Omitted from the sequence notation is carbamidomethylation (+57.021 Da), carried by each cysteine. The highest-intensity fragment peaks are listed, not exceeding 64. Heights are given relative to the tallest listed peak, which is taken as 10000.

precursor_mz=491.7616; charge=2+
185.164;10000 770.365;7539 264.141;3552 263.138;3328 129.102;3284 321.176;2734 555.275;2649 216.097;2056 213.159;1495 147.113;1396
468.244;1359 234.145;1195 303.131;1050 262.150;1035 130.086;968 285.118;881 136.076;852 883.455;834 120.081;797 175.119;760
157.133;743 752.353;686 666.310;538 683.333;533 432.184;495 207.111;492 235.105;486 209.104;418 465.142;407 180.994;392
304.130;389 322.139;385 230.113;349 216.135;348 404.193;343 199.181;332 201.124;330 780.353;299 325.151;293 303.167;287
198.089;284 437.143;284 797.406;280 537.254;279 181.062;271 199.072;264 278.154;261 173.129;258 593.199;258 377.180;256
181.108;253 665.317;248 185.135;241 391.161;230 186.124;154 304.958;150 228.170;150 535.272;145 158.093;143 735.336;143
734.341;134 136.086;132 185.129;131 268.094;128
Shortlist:
- VISQSFSSK - firm
Modified residues: none
Chemical formula: C43H71N11O15
Calculated monoisotopic mass: 981.5131 Da
Precursor mass error: -4.5 ppm
Bonds covered: 8 of 8
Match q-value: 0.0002
Species: Mus musculus
Measured neutral mass: 981.509 Da
Residues the ladder does not order: none
Fragment matches:
120.08 → immonium F
129.10 → y_1-H2O
130.09 → y_1-NH3
147.11 → y_1
173.13 → internal-IS-CO
185.16 → a_2
198.09 → internal-SQ-H2O
201.12 → internal-IS
207.11 → internal-SF-CO
213.16 → b_2
216.10 → internal-SQ
216.14 → y_2-H2O
234.15 → y_2
235.11 → internal-SF
285.12 → internal-SQS-H2O
303.13 → internal-SQS
303.17 → y_3-H2O
304.13 → internal-SFS-H2O
321.18 → y_3
322.14 → internal-SFS
468.24 → y_4
555.28 → y_5
665.32 → y_6-H2O
666.31 → y_6-NH3
683.33 → y_6
752.35 → y_7-H2O
770.37 → y_7
883.46 → y_8

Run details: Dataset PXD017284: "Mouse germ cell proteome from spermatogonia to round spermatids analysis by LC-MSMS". The sample originates from Mus musculus. Proteomic profiling of mouse male germ cells isolated at nine sub-stages of spermatogenesis, from spermatogonia through meiosis to round spermatids. Each sample's peptides were split into five high-pH fractions and each fraction was analysed three times. Experimental condition: material: male germ cells; fraction: fraction 4. Proteolysis: trypsin. Mass spectrometer: Q Exactive HF. Fragmentation method: HCD.